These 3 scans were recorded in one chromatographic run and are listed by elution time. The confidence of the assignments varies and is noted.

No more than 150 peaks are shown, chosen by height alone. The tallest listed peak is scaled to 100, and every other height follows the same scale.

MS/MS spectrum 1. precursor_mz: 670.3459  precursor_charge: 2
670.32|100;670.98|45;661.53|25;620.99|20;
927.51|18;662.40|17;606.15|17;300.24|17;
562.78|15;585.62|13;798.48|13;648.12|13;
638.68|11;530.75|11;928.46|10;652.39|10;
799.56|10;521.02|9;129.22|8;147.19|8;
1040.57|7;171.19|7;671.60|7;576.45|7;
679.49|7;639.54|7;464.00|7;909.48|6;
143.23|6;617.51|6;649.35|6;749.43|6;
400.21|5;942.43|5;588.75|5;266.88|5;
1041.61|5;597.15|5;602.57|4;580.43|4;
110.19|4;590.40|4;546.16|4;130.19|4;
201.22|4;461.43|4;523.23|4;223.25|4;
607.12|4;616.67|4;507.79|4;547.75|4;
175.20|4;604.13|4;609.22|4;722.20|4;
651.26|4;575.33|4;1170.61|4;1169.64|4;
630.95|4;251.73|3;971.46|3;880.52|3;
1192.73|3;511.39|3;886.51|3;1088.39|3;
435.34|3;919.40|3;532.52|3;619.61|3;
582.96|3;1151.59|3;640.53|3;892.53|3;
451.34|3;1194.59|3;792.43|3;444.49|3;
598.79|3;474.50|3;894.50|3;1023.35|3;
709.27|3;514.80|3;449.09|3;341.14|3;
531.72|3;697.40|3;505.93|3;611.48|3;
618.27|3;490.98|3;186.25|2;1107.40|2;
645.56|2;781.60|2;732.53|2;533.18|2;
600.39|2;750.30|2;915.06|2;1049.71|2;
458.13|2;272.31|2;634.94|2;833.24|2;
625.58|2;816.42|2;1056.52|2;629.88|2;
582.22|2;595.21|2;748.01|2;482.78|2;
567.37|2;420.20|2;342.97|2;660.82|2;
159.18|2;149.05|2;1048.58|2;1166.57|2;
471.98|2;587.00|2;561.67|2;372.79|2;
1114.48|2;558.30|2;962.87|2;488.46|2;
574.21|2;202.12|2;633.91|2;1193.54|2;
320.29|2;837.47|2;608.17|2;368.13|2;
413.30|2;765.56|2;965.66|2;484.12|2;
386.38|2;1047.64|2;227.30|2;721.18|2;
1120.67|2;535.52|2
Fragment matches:
- y1 +K, 147.19
- y3 +K(cam)E, 461.43
- y4 +E, 590.40
- y6 +HA, 798.48
- y7 +E, 927.51
- y8 +I, 1040.57
- y8++, 521.02
- y9 +E, 1169.64
- y9++, 585.62
- y10++ +A, 620.99
- b2 +VA, 171.19
- b3 +E, 300.24
- b4 +I, 413.30
- b6 +EH, 679.49
- y1-H2O, 129.22
- y7-H2O, 909.48
- y9-H2O, 1151.59
- b9-NH3, 1047.64
- a2, 143.23
- a3, 272.31
- immonium H, 110.19
- y7 iso1, 928.46
- y8 iso1, 1041.61
Assignment: VAEIEHAEK(cam)EK
Estimated confidence: moderate
Observed mass: 1338.677 Da

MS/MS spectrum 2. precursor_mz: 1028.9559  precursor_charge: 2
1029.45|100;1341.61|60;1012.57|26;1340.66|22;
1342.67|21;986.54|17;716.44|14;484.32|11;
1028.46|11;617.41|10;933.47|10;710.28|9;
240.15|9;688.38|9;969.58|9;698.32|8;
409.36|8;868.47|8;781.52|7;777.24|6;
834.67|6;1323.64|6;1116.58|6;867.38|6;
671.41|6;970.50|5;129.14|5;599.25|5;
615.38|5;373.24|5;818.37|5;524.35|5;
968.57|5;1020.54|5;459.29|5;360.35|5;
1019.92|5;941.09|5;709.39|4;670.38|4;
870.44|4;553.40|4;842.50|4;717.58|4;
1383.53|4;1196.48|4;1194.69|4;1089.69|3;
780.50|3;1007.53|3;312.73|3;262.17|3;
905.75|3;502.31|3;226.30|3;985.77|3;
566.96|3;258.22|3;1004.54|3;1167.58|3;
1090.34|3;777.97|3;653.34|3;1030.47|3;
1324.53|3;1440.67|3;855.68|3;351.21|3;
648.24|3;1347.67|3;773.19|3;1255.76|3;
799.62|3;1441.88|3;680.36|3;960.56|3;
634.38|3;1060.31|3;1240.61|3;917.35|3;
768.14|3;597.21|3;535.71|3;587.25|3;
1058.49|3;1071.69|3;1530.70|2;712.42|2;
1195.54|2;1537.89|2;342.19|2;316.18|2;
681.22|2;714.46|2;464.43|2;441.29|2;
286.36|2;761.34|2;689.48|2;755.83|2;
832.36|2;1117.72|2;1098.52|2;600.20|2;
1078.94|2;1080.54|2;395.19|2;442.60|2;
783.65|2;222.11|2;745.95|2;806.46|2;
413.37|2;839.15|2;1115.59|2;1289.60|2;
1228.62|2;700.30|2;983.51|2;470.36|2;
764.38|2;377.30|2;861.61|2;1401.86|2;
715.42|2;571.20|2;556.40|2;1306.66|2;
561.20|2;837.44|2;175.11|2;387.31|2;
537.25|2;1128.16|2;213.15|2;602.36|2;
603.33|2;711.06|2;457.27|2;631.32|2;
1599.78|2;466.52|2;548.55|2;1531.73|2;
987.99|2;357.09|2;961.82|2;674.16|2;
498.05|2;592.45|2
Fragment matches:
- y2 +DK, 262.17
- y3 +F, 409.36
- y4 +N(deam), 524.35
- y5 +E, 653.34
- y6 +G, 710.28
- y7 +A, 781.52
- y8 +S, 868.47
- y9 +T, 969.58
- y10 +F, 1116.58
- y12 +PQ, 1341.61
- y12++, 671.41
- b2 +EK, 258.22
- b3 +E, 387.31
- b4 +D, 502.31
- b5 +D, 617.41
- b6 +V, 716.44
- b12, 1347.67
- y1-H2O, 129.14
- y7-NH3, 764.38
- y10-H2O, 1098.52
- y12-H2O, 1323.64
- y14-H2O, 1537.89
- b2-H2O, 240.15
- b4-H2O, 484.32
- b5-H2O, 599.25
- b6-H2O, 698.32
- a6, 688.38
- precursor-H2O++, 1019.92
- b6 iso1, 717.58
- y9 iso1, 970.50
- y10 iso1, 1117.72
- y12-H2O iso1, 1324.53
- y12 iso1, 1342.67
Assignment: EKEDDVPQFTSAGEN(deam)FDK
Estimated confidence: very high
Share of listed intensity explained: 34%; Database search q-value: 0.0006; Protein match: Cytosol aminopeptidase (LAP3, P28838); Protein's organism: Homo sapiens; Observed mass: 2055.897 Da

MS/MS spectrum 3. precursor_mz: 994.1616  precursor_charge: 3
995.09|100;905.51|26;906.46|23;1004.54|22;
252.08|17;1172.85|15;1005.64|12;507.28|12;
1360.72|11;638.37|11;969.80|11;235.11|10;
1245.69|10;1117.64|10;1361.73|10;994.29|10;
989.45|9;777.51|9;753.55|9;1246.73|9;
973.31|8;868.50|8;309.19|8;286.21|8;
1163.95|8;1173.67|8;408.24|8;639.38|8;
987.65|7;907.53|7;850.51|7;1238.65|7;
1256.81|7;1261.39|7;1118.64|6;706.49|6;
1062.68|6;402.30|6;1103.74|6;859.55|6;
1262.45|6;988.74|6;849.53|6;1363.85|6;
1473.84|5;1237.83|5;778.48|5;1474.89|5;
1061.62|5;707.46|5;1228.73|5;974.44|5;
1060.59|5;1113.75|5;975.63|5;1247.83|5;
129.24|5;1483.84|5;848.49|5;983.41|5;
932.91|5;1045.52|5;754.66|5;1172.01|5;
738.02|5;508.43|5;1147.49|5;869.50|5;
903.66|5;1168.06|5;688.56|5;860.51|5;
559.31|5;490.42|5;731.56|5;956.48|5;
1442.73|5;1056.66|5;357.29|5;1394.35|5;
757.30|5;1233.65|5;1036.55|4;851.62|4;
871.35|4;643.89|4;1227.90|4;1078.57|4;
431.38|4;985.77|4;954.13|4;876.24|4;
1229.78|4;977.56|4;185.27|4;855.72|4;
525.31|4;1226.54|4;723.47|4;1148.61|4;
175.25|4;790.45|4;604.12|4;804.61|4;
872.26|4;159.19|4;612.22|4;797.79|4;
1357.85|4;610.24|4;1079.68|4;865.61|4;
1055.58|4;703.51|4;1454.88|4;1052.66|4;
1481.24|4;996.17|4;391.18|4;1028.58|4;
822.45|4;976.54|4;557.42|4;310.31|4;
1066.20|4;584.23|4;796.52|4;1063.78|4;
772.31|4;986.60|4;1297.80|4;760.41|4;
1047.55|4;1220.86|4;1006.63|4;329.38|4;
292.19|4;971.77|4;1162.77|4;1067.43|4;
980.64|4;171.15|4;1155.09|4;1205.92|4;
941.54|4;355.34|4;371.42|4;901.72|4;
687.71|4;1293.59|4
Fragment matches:
- y1 +R, 175.25
- y4 +AGQ, 431.38
- y6 +GA, 559.31
- y7 +F, 706.49
- y8 +A, 777.51
- y9 +A, 848.49
- y10 +G, 905.51
- y11 +V, 1004.54
- y12 +L, 1117.64
- y13 +Q, 1245.69
- y14 +N(deam), 1360.72
- y15 +L, 1473.84
- y19++, 973.31
- y21++ +AN, 1066.20
- y24++ +MPD, 1237.83
- b2 +NH, 252.08
- b3 +G, 309.19
- b4 +V, 408.24
- b5 +V, 507.28
- b6 +M, 638.37
- b8 +PD, 850.51
- b16++, 868.50
- b18++ +QL, 989.45
- y2-NH3, 286.21
- y8-NH3, 760.41
- b2-NH3, 235.11
- b4-NH3, 391.18
- b5 iso1, 508.43
- y8 iso1, 778.48
- b8 iso1, 851.62
- y11 iso1, 1005.64
- y12 iso1, 1118.64
- y13 iso1, 1246.73
- y14 iso1, 1361.73
- y15 iso1, 1474.89
Assignment: NHGVVMPDANKENTLN(deam)QLVGAAFGAAGQR
Estimated confidence: moderate
Competing matches: NHGVVMPDAN(deam)KENTLNQLVGAAFGAAGQR - very low
Protein match: Methylmalonate-semialdehyde/malonate-semialdehyde dehydrogenase [acylating], mitochondrial (ALDH6A1, Q02252); Protein's organism: Homo sapiens; Observed mass: 2979.463 Da

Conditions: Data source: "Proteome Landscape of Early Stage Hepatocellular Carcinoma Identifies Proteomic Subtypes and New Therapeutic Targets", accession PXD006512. Sample organism: Homo sapiens. The proteins were cleaved with trypsin. The peptide ions were fragmented by HCD; the mass spectrometer was Orbitrap Fusion. Fragment tolerance: 0.5 m/z.